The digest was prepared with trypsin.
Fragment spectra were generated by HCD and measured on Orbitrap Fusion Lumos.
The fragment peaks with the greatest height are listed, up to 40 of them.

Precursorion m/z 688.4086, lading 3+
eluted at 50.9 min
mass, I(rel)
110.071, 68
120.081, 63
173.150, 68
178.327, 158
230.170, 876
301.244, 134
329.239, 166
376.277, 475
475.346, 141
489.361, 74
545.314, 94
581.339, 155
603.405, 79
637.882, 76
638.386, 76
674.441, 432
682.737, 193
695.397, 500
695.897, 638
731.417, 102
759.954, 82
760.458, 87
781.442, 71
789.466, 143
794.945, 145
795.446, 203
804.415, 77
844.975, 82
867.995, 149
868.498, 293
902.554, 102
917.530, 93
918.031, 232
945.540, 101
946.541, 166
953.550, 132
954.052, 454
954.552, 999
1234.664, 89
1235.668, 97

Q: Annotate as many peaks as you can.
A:
376.277 y1+
475.346 y2+
603.405 y3+
674.441 y4+
789.466 y5+
902.554 y6+
759.954 y9++
867.995 y11++
329.239 b1+
545.314 b3+
804.415 b5+
581.339 b6++
637.882 b7++
695.397 b8++
794.945 b10++
301.244 a1+
682.737 precursor-NH3+++
230.170 intact tag
638.386 b7++ M+1
695.897 b8++ M+1
760.458 y9++ M+1
795.446 b10++ M+1
868.498 y11++ M+1

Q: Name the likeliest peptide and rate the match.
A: (+229.16)-VSEMQK(+229.16)LDAQVK(+229.16)
Chance of being right: 0.99

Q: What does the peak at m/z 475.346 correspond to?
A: That peak, m/z 475.346, is y2+: the last 2 residues (VK), charge 1+.